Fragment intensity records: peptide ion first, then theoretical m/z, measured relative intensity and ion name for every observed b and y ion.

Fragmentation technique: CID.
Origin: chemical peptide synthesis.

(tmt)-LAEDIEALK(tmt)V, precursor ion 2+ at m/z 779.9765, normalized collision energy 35
343.254   0.210 <b1>
414.291   0.140 <b2>
475.344   0.250 <y2>
543.334   0.230 <b3>
588.428   0.140 <y3>
658.361   0.820 <b4>
659.465   1.000 <y4>
771.445   0.340 <b5>
788.508   0.120 <y5>
900.488   0.230 <b6>
901.592   0.760 <y6>
971.525   0.150 <b7>
1016.619   0.120 <y7>
1084.609   0.090 <b8>
1145.661   0.060 <y8>
1216.699   0.090 <y9>

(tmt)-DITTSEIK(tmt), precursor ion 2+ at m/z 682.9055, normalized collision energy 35
345.197   0.910 <b1>
376.276   0.560 <y1>
458.281   0.450 <b2>
489.360   0.770 <y2>
559.329   0.370 <b3>
618.402   0.230 <y3>
660.377   0.770 <b4>
705.434   0.490 <y4>
747.409   0.190 <b5>
806.482   0.590 <y5>
876.451   0.860 <b6>
907.530   1.000 <y6>
989.535   0.460 <b7>
1020.614   0.600 <y7>

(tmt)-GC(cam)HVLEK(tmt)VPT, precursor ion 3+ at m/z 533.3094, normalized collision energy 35
217.118   0.155 <y2>
292.644   0.121 <b3++>
316.187   0.017 <y3>
342.178   0.241 <b4++>
398.720   0.103 <b5++>
458.289   0.034 <y6++>
463.242   0.103 <b6++>
584.281   0.121 <b3>
641.871   0.086 <b7++>
673.445   0.052 <y4>
683.350   0.034 <b4>
691.405   1.000 <b8++>
802.487   0.069 <y5>
915.571   0.103 <y6>

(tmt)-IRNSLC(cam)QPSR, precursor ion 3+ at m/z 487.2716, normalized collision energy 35
175.119   0.159 <y1>
250.181   0.102 <b2++>
262.151   0.025 <y2>
307.203   0.108 <b3++>
324.150   0.070 <y5++>
343.254   0.070 <b1>
350.719   0.083 <b4++>
359.204   0.299 <y3>
380.692   0.019 <y6++>
407.261   0.070 <b5++>
424.208   0.019 <y7++>
481.230   1.000 <y8++>
499.355   0.019 <b2>
551.305   0.637 <b7++>
559.280   0.089 <y9++>
599.832   0.045 <b8++>
613.398   0.070 <b3>
643.348   0.420 <b9++>
647.293   0.280 <y5>
700.430   0.019 <b4>
760.377   0.070 <y6>
813.514   0.013 <b5>
847.409   0.070 <y7>
961.452   0.025 <y8>
973.545   0.013 <b6>
1101.604   0.013 <b7>

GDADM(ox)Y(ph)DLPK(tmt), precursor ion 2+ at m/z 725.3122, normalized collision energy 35
376.276   0.090 <y1>
472.738   0.050 <y5++>
473.328   1.000 <y2>
506.155   0.040 <b5>
546.256   0.070 <y6++>
586.413   0.090 <y3>
603.769   0.060 <y7++>
639.288   0.060 <y8++>
696.801   0.020 <y9++>
701.440   0.100 <y4>
749.185   0.030 <b6>
864.212   0.070 <b7>
944.469   0.080 <y5>
977.296   0.440 <b8>
1074.349   0.030 <b9>
1091.505   0.010 <y6>

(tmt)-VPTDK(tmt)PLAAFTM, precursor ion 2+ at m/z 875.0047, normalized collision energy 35
329.239   0.350 <b1>
527.339   0.020 <b3>
548.842   0.020 <b6++>
605.384   0.160 <b7++>
640.903   0.450 <b8++>
642.366   0.750 <b4>
662.363   0.070 <y10++>
676.421   0.590 <b9++>
710.889   0.140 <y11++>
750.385   0.730 <y7>
800.479   0.440 <b11++>
999.624   0.110 <b5>
1107.643   0.760 <y8>
1209.761   0.030 <b7>
1222.670   0.030 <y9>
1280.798   0.030 <b8>
1323.718   0.020 <y10>
1351.835   0.030 <b9>
1420.771   1.000 <y11>

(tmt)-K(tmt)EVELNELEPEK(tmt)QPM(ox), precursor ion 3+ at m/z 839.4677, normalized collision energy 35
263.106   0.030 <y2>
358.739   0.010 <b2++>
472.794   0.050 <b4++>
487.763   0.120 <y6++>
529.337   0.020 <b5++>
586.358   0.080 <b6++>
587.428   0.020 <b1>
650.879   0.330 <b7++>
707.421   0.310 <b8++>
716.471   0.010 <b2>
748.422   0.030 <y4>
771.943   1.000 <b9++>
786.911   0.010 <y11++>
815.539   0.010 <b3>
820.469   0.010 <b10++>
884.990   0.040 <b11++>
944.582   0.010 <b4>
974.518   0.330 <y6>
1057.666   0.020 <b5>
1063.619   0.110 <b12++>
1103.560   0.060 <y7>
1127.649   0.360 <b13++>
1171.709   0.030 <b6>
1216.645   0.020 <y8>
1300.751   0.010 <b7>
1413.835   0.020 <b8>
1542.878   0.060 <b9>

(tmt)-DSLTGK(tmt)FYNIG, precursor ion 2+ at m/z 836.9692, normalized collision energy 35
345.197   0.090 <b1>
432.229   0.050 <b2>
530.824   0.120 <b6++>
545.313   0.050 <b3>
604.358   0.120 <b7++>
646.361   0.040 <b4>
685.890   0.240 <b8++>
703.382   0.020 <b5>
742.911   1.000 <b9++>
799.453   0.230 <b10++>
970.556   0.020 <y6>
1027.577   0.080 <y7>
1060.640   0.030 <b6>
1128.625   0.080 <y8>
1207.709   0.020 <b7>
1241.709   0.030 <y9>
1328.741   0.100 <y10>
1370.772   0.010 <b8>

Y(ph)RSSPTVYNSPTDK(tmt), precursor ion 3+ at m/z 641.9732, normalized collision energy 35
244.089   0.030 <b3++>
246.155   0.020 <y2++>
287.605   0.020 <b4++>
336.131   0.120 <b5++>
345.205   0.650 <y4++>
376.276   0.280 <y1>
386.655   0.060 <b6++>
388.721   0.220 <y5++>
400.138   0.070 <b2>
436.189   0.110 <b7++>
445.743   0.060 <y6++>
487.170   0.050 <b3>
491.303   0.150 <y2>
517.721   0.220 <b8++>
527.274   0.300 <y7++>
574.202   0.110 <b4>
574.742   0.230 <b9++>
576.809   0.070 <y8++>
592.350   0.200 <y3>
618.258   1.000 <b10++>
627.332   0.170 <y9++>
666.785   0.020 <b11++>
671.255   0.070 <b5>
675.859   0.040 <y10++>
689.403   0.600 <y4>
717.308   0.020 <b12++>
719.375   0.030 <y11++>
762.891   0.030 <y12++>
772.303   0.050 <b6>
774.822   0.040 <b13++>
776.435   0.170 <y5>
840.941   0.070 <y13++>
871.371   0.180 <b7>
890.478   0.090 <y6>
1034.434   0.070 <b8>
1053.541   0.060 <y7>
1148.477   0.090 <b9>
1235.509   0.080 <b10>

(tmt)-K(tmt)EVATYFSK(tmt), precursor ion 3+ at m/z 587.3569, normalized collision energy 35
294.218   0.080 <b1++>
305.692   0.010 <y3++>
358.739   0.950 <b2++>
376.276   0.270 <y1>
387.223   0.010 <y4++>
408.273   0.840 <b3++>
443.792   0.810 <b4++>
463.308   0.800 <y2>
473.266   0.020 <y6++>
494.316   0.960 <b5++>
575.847   1.000 <b6++>
610.376   0.770 <y3>
649.381   0.620 <b7++>
692.897   0.190 <b8++>
716.471   0.020 <b2>
773.440   0.400 <y4>
815.539   0.040 <b3>
874.487   0.290 <y5>
886.576   0.070 <b4>
945.524   0.260 <y6>
987.624   0.060 <b5>
1044.593   0.080 <y7>
1150.687   0.010 <b6>
1173.635   0.020 <y8>
1297.756   0.040 <b7>